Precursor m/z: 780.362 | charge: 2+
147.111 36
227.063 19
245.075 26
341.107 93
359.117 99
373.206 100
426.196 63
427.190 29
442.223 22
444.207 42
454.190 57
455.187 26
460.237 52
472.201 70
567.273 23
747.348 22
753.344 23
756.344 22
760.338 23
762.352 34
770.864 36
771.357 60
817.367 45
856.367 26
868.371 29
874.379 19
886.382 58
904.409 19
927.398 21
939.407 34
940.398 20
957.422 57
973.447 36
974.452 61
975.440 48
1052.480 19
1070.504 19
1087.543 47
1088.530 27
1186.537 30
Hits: no confident match
Observed mass: 1558.709 Da

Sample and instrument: Proteolysis: trypsin. Tandem mass spectra were obtained by HCD.